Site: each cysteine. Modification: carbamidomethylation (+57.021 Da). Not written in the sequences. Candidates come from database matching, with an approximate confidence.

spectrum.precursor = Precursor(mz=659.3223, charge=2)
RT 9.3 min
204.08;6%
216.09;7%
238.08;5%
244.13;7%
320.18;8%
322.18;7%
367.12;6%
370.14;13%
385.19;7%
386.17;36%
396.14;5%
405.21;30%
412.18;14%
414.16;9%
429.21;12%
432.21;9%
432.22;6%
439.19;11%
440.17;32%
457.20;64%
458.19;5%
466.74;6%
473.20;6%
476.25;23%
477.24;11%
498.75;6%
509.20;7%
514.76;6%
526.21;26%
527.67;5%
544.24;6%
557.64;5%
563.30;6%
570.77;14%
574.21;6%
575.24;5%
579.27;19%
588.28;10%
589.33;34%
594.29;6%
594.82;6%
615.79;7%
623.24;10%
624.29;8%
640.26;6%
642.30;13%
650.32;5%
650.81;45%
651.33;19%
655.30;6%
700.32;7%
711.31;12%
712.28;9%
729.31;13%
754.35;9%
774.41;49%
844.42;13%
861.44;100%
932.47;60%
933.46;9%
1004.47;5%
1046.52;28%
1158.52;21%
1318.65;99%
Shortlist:
1) AAENASNALAETR: 99%
Mods: none
Chemical formula: C52H88N18O22
Calculated mass: 1316.6321 Da
Explained intensity: 63%
Bonds covered: 8 of 12
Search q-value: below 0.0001
Protein: Chromatin-remodeling ATPase INO80 (INO80, P53115)
Species: Saccharomyces cerevisiae
Matched peaks: 405.21 = y3; 476.25 = y4; 589.33 = y5; 774.41 = y7; 861.44 = y8; 932.47 = y9; 466.74 = y9++; 1046.52 = y10; 588.28 = y11++; 386.17 = b4; 457.20 = b5; 544.24 = b6; 729.31 = b8; 322.18 = y6-NH3++; 844.42 = y8-NH3; 514.76 = y10-H2O++; 1158.52 = y11-NH3; 579.27 = y11-H2O++; 439.19 = b5-H2O; 440.17 = b5-NH3; 640.26 = b7-H2O; 711.31 = b8-H2O; 712.28 = b8-NH3; 244.13 = a3; 429.21 = a5; 650.32 = precursor-H2O++; 650.81 = precursor-NH3++

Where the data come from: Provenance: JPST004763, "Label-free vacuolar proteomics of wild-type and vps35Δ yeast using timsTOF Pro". Organism: Saccharomyces cerevisiae. Sample details: strain: BY4741; material: isolated vacuoles; genotype: vps35 deletion; time: stationary phase. Digestion of the proteins employed trypsin. Instrument of acquisition: timsTOF Pro.